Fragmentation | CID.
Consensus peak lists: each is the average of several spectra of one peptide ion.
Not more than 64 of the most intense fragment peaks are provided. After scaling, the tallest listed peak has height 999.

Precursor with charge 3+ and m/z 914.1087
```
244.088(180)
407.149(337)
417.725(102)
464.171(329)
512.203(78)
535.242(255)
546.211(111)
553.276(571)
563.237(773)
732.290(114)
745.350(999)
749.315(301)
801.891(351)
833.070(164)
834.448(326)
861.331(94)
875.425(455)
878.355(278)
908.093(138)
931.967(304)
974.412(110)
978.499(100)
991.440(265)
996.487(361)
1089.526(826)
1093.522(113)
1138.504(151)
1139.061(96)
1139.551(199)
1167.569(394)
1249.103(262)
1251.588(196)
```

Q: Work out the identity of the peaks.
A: y5 553.276; y8 +PAI 834.448; y8++ 417.725; y10 +GS 978.499; y11 +D 1093.522; y15++ 745.350; y16++ +L 801.891; y17++ +F 875.425; y18++ +I 931.967; y19++ +E 996.487; y20++ +W 1089.526; y21++ +V 1139.061; y22++ +G 1167.569; y23++ +Y 1249.103; y23+++ 833.070; b2 +NE 244.088; b3 +Y 407.149; b4 +G 464.171; b5 +V 563.237; b6 +W 749.315; b7 +E 878.355; b8 +I 991.440; b9 +F 1138.504; b10 +L 1251.588; b5-NH3 546.211; b6-NH3 732.290; b7-NH3 861.331; b8-NH3 974.412; a5 535.242; p-H2O+++ 908.093; int(PNNAD) 512.203; y21++ 13C 1139.551

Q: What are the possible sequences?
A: NEYGVWEIFLPNNADGSPAIPHGSR
Confidence in the match: near certain